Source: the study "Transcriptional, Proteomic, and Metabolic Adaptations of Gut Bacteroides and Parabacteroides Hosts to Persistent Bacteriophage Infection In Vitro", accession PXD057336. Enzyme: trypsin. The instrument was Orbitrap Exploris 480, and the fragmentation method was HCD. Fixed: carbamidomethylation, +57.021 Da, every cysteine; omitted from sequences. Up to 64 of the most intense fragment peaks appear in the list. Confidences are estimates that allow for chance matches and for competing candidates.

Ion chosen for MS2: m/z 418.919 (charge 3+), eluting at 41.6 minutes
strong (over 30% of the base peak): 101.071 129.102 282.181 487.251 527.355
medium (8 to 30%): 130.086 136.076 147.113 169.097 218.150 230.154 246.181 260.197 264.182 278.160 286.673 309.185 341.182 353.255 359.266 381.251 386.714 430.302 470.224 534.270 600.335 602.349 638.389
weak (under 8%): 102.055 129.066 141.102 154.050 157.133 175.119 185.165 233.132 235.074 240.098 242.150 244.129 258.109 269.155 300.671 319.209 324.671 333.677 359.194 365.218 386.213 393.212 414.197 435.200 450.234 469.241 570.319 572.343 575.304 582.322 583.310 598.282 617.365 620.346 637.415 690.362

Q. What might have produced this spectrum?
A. TKEQIQPAIVK
Assignment confidence: 99%

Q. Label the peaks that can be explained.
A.
mz,ion
101.07,imm Q
102.06,imm E
129.10,y1-H2O
130.09,y1-NH3
141.10,int(PA-CO)
147.11,y1
169.10,int(PA)
240.10,int(EQ-H2O)
242.15,int(QI)
244.13,b4^2+
246.18,y2
258.11,int(EQ)
264.18,y5^2+
282.18,int(PAI)
300.67,b5^2+
341.18,b3-H2O
359.19,b3
359.27,y3
381.25,int(PAIV)
430.30,y4
469.24,b4-H2O
470.22,b4-NH3
487.25,b4
527.36,y5
572.34,a5
582.32,b5-H2O
583.31,b5-NH3
600.34,b5
638.39,y6-NH3

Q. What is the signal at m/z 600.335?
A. The m/z 600.335 peak is b5, meaning the first 5 residues (TKEQI), charge 1+.

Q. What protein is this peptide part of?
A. D-alanine--D-alanine ligase (ddl, Q8A1F3, Bacteroides thetaiotaomicron), residues 174 to 184; number of other genes with the same peptide: 2.

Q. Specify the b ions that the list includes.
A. b3, b4 and b5.